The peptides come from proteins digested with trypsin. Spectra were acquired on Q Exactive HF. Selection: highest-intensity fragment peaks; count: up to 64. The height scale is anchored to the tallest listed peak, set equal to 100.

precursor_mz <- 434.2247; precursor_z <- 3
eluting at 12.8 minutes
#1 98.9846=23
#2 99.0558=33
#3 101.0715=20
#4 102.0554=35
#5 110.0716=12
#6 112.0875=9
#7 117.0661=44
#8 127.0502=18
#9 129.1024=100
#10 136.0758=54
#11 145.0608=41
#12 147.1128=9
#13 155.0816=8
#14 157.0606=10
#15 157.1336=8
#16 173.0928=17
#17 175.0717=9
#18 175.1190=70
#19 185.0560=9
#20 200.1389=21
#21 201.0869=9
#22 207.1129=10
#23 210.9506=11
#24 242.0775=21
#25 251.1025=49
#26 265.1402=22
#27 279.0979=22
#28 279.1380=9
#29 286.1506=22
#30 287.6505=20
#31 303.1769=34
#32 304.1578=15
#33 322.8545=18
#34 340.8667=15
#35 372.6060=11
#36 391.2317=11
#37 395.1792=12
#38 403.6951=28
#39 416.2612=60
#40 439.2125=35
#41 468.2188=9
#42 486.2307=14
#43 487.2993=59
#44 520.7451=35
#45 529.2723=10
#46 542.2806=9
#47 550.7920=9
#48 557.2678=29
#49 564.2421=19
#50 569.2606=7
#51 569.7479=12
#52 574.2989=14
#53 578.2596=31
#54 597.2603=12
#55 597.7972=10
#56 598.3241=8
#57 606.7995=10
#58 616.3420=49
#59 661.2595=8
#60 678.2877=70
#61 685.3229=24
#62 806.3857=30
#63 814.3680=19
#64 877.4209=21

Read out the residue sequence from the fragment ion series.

The uncharged mass of the precursor at m/z 434.2247 (3+) is 1299.652 Da.

y ions in order from the C-terminus, measured from water plus a proton (19.018):
y1 175.1190: +156.1012 = R
y2 303.1769: +128.0579 = Q
y3 416.2612: +113.0843 = L/I
y4 487.2993: +71.0381 = A
y5 616.3420: +129.0427 = E
MH+ exceeds the last y ion by 684.32, corresponding to a gap, left open

The b-ion series, read from the N-terminus, with a start of 1.007 (one proton):
b2 201.0869: +200.0796 = a gap consistent with A + E
b4 486.2307: +285.1438 = a gap consistent with E + R, or V + W
b5 557.2678: +71.0371 = A
b6 685.3229: +128.0551 = Q
b7 814.3680: +129.0451 = E

From these steps alone: [gap 200.0796][gap 285.1438]AQEALQR. Leu and Ile weigh the same, so both are written L.

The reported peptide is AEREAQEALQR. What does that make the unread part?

AE accounts for the 200.0796 gap (calc. 200.080).
RE accounts for the 285.1438 gap (calc. 285.144).
Its calculated mass is 1299.653 Da, and the precursor gives 1299.652.

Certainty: 99%
Labelled peaks:
101.0715 imm. Q
102.0554 imm. E
112.0875 imm. R-NH3
173.0928 a2
175.1190 y1
201.0869 b2
279.1380 b5++
286.1506 y2-NH3
303.1769 y2
416.2612 y3
468.2188 b4-H2O
486.2307 b4
487.2993 y4
529.2723 a5
542.2806 y9-NH3++
550.7920 y9++
557.2678 b5
606.7995 y10-NH3++
616.3420 y5
685.3229 b6
814.3680 b7